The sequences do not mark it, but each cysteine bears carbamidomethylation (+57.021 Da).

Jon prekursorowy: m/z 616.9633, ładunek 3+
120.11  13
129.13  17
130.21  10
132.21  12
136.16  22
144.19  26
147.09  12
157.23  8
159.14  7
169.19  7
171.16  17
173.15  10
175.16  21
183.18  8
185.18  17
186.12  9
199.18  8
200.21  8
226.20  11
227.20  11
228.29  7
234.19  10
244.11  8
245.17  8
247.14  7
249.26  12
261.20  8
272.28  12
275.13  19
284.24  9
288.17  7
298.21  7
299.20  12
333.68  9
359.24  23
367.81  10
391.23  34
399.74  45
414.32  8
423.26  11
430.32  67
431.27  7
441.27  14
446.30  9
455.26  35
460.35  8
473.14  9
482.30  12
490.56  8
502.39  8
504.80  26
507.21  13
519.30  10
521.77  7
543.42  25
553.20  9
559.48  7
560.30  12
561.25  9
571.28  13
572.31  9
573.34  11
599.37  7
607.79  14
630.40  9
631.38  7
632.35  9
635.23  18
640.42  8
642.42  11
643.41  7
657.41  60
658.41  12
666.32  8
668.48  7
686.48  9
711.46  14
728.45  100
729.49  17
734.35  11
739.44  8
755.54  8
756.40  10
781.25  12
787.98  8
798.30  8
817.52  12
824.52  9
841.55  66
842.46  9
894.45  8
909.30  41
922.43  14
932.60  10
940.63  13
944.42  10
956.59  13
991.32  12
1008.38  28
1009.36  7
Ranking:
- NCPM[Oxidation]M[Oxidation]DQVIANIAALR [99%]
Modified residues: oxidation on M4 and oxidation on M5; Molecular formula: C75H129N23O25S3; Theoretical neutral mass: 1847.8692 Da; Share of listed intensity explained: 46%; Backbone bonds with an ion: 13 of 15; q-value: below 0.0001; Order not fixed by the main ion series: N1-C2
Assignments:
mz,ion
175.16,y1
247.14,a2
275.13,b2
288.17,y2
359.24,y3
391.23,b6 2+
430.32,y4
431.27,y4 isotope
455.26,b7 2+
504.80,b8 2+
543.42,y5
640.42,y6-NH3
657.41,y6
658.41,y6 isotope
666.32,b5
711.46,y7-NH3
728.45,y7
729.49,y7 isotope
739.44,y13 2+
781.25,b6
787.98,y14 2+
841.55,y8
842.46,y8 isotope
909.30,b7
940.63,y9
1008.38,b8
1009.36,b8 isotope

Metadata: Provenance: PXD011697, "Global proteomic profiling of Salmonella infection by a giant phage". Taxonomy: Salmonella phage SPN3US. Conditions of this sample: material: cells; medium: M9CA medium with glucose. For digestion, trypsin was used. Recorded on Orbitrap Fusion Lumos. MS2 resolution: low (0.5 m/z tolerance).